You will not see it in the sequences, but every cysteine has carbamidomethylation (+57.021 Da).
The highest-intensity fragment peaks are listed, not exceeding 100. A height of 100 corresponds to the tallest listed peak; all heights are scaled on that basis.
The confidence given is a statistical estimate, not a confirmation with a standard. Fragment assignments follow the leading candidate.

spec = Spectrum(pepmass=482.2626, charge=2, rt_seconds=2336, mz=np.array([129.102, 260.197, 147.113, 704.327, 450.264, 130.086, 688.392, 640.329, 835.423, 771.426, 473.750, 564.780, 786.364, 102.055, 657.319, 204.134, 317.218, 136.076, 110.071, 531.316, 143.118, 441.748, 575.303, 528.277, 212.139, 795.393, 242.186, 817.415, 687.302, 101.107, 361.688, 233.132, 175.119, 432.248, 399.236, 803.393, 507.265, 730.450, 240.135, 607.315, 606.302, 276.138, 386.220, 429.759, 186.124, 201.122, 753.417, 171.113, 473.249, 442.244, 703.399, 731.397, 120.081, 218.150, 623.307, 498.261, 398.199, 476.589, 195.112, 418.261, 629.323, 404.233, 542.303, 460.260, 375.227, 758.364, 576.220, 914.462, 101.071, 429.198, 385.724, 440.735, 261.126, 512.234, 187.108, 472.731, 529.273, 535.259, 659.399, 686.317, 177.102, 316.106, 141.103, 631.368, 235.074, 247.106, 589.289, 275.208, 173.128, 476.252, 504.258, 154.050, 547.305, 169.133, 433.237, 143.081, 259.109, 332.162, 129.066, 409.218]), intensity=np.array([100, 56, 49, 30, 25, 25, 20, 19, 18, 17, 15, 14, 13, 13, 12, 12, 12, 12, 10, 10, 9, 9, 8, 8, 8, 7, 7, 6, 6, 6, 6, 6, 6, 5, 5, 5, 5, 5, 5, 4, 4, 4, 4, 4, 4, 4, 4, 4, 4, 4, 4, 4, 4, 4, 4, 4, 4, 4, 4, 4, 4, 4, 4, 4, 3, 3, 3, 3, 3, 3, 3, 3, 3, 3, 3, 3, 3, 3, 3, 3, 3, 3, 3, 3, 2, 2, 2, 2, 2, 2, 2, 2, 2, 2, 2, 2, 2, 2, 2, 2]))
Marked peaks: 147.11 -> y1 +K, 260.20 -> y2 +L, 375.23 -> y3 +D, 575.30 -> y5 +AE, 688.39 -> y6 +L, 835.42 -> y7 +M(+15.99), 276.14 -> b2 +KM(+15.99), 460.26 -> b4 +LA, 704.33 -> b6 +ED, 817.42 -> b7 +L, 129.10 -> y1-H2O, 130.09 -> y1-NH3, 242.19 -> y2-H2O, 771.43 -> y7-CH4SO, 212.14 -> b2-CH4SO, 259.11 -> b2-NH3, 442.24 -> b4-H2O, 640.33 -> b6-CH4SO, 686.32 -> b6-H2O, 687.30 -> b6-NH3, 753.42 -> b7-CH4SO, 101.11 -> a1, 450.26 -> precursor-CH4SO++, 473.75 -> precursor-NH3++, 332.16 -> int(M(+15.99)LA), 429.20 -> int(LAED), 102.06 -> imm. E
Hits: {"KM(+15.99)LAEDLK": 0.99}
Elemental formula: C41H74N10O14S
Monoisotopic mass: 962.5107 Da
Cleavages seen: 7 of 7
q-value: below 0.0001
Measured neutral mass: 962.511 Da
Order not fixed by the main ion series: none

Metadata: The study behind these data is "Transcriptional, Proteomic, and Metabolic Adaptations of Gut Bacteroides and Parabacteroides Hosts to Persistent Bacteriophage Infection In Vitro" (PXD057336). Digestion protease: trypsin. Setup: Orbitrap Exploris 480, HCD.